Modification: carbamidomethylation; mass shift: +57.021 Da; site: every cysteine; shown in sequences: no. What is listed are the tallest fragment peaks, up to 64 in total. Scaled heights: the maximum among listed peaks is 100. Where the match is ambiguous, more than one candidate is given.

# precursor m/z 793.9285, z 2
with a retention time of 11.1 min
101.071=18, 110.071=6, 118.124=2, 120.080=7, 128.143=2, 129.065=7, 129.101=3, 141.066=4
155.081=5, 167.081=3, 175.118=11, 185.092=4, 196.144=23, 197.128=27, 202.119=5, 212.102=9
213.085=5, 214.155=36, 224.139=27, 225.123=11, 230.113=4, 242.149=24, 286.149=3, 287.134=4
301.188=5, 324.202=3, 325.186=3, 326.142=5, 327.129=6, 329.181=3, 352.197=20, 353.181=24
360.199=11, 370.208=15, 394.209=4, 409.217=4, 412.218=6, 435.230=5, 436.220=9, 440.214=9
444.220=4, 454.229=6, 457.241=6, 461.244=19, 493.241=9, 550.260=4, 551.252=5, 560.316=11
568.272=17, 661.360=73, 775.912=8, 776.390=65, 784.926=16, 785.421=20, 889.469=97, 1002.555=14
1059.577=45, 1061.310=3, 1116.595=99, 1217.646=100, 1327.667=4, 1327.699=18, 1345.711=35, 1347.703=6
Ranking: {"QLQTGGIIDTVTGQR": "99%"}
Mods: none
Elemental formula: C66H115N21O24
Intensity explained: 81%
Neutral mass: 1585.842 Da
Residues the ladder does not order: Q1-L2, G13-Q14
Identified fragments: 101.07 -> a1, 175.12 -> y1, 202.12 -> internal QT-28, 212.10 -> internal QT-18, 214.16 -> a2, 224.14 -> b2-18, 225.12 -> b2-17, 230.11 -> internal QT, 242.15 -> b2, 286.15 -> y2-17, 287.13 -> internal QTG, 329.18 -> internal TGGI, 352.20 -> b3-18, 353.18 -> b3-17, 360.20 -> y3, 370.21 -> b3, 444.22 -> y4-17, 454.23 -> b4-17, 461.24 -> y4, 560.32 -> y5, 568.27 -> b6-17, 661.36 -> y6, 776.39 -> y7, 784.93 -> p-18^2, 785.42 -> p-17^2, 889.47 -> y8, 1002.56 -> y9, 1059.58 -> y10, 1116.60 -> y11, 1217.65 -> y12, 1327.70 -> y13-18, 1345.71 -> y13

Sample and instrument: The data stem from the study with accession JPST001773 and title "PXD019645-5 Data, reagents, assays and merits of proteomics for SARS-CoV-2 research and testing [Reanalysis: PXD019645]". Protein digestion was performed with trypsin. The instrument used was Orbitrap Fusion Lumos.